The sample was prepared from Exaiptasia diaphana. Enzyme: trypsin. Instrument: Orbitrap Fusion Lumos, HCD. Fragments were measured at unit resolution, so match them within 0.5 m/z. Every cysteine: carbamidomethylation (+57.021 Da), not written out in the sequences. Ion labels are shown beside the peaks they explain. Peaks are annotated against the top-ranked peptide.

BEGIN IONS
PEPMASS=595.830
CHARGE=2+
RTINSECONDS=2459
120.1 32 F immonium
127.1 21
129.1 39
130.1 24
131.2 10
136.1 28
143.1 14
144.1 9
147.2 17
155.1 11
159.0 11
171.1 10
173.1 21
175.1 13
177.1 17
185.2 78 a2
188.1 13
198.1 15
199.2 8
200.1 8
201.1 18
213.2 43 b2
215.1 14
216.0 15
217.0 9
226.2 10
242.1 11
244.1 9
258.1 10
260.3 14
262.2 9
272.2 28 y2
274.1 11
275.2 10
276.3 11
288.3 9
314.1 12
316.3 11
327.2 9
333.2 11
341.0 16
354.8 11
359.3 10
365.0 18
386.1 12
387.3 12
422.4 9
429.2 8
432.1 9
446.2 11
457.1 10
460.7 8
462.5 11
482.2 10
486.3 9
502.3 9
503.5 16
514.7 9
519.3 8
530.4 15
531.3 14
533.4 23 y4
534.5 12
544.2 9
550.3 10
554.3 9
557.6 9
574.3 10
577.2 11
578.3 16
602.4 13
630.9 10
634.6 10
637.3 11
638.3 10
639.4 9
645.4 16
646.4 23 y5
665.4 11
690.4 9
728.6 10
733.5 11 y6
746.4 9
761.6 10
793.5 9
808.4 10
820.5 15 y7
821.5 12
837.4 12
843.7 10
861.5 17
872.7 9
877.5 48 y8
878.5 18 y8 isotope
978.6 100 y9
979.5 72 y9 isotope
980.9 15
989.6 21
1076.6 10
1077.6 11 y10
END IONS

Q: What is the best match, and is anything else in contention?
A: LVTGSSLFNPR
Conf.: secure
Also possible: -

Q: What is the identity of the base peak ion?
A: For m/z 978.6, the assignment is y9: the last 9 residues (TGSSLFNPR), charge 1+.